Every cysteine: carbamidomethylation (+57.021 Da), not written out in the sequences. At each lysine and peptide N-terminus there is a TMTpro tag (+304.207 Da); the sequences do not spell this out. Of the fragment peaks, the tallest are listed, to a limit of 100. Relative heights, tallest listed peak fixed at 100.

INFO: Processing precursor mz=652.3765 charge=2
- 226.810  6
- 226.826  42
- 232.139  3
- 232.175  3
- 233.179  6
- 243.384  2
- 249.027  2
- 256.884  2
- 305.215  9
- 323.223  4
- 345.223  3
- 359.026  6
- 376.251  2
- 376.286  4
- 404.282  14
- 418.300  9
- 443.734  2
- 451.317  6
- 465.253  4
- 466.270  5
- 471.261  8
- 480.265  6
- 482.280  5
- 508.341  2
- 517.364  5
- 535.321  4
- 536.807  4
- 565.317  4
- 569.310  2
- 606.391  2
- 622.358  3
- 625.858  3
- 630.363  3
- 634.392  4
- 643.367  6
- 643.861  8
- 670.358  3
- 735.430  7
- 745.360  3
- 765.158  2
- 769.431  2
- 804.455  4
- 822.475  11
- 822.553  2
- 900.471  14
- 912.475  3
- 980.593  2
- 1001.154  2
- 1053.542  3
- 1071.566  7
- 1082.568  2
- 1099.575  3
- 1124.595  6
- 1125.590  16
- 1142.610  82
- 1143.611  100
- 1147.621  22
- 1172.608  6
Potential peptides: {"VMVTSHLGR": "firm, 99%"}
Modified residues: only the fixed ones; Elemental formula: C50[13C]7H99N15[15N]2O15S; Error: -1.4 ppm; Share of listed intensity explained: 26%; Backbone bonds with an ion: 8 of 8; Observed mass: 1302.738 Da; Order not shown by the fragments: none
Peak annotations: {"232.139": "y(2)", "345.223": "y(3)", "482.280": "y(4)", "569.310": "y(5)", "670.358": "y(6)", "769.431": "y(7)", "900.471": "y(8)", "404.282": "b(1)", "535.321": "b(2)", "634.392": "b(3)", "735.430": "b(4)", "822.475": "b(5)", "480.265": "b(6)++", "536.807": "b(7)++", "565.317": "b(8)++", "465.253": "y(4)-NH3", "804.455": "b(5)-H2O", "471.261": "b(6)-H2O++", "376.286": "a(1)", "606.391": "a(3)", "643.367": "precursor-H2O++", "643.861": "precursor-NH3++", "305.215": "intact tag"}

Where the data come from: Enzyme used for proteolysis: trypsin. What were the spectra measured on? Orbitrap Fusion Lumos.